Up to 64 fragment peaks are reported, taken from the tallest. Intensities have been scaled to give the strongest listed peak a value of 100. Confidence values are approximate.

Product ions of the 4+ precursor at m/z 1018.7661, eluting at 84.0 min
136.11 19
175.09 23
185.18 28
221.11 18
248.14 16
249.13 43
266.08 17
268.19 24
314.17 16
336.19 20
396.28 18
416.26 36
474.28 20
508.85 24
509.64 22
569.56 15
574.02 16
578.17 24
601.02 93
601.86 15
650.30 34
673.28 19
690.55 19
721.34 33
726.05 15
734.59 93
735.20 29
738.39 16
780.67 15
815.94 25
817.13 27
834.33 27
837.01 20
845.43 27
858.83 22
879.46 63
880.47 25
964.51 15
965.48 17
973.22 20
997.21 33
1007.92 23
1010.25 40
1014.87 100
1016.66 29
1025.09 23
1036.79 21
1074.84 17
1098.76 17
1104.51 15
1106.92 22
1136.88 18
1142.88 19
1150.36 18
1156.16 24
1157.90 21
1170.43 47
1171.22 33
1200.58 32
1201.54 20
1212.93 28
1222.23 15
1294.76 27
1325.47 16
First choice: QHSENAALIAEFLDGHPAVQTVLYPGLPSHPNHDVAAR
Match probability: 90%
Mods: none | Molecular formula: C181H275N53O55 | Calculated mass: 4071.0351 Da | Error: +0.0 ppm | Backbone bonds with an ion: 14 of 37 | Organism: Mycolicibacterium smegmatis | Observed mass: 4071.035 Da
Ion assignments: 136.11 is immonium Y; 175.09 is y(1); 248.14 is b(2)-H2O; 249.13 is b(2)-NH3; 266.08 is b(2); 336.19 is b(3)-NH3; 416.26 is y(4); 508.85 is y(9) 2+; 578.17 is b(5)-H2O; 601.02 is y(11) 2+; 650.30 is b(6)-NH3 or y(6)-H2O; 721.34 is b(7)-NH3; 734.59 is y(14) 2+; 738.39 is b(7); 780.67 is y(22) 3+; 815.94 is y(15) 2+; 834.33 is b(8)-NH3; 845.43 is y(24) 3+; 879.46 is y(8); 880.47 is y(8) 13C; 964.51 is b(9); 1016.66 is y(9); 1036.79 is y(19) 2+; 1074.84 is y(30) 3+; 1156.16 is b(22)-H2O 2+; 1170.43 is y(22) 2+; 1200.58 is y(11); 1201.54 is y(11) 13C

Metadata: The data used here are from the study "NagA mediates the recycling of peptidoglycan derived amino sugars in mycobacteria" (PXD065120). Taxon: Mycolicibacterium smegmatis. Experimental condition: material: whole cells; medium: Middlebrook 7H9; time: mid-exponential phase (OD600 0.8); genotype: nagA deletion mutant. Proteins were proteolysed with trypsin. The instrument used was Orbitrap Fusion. MS2 resolution: low (0.5 m/z tolerance).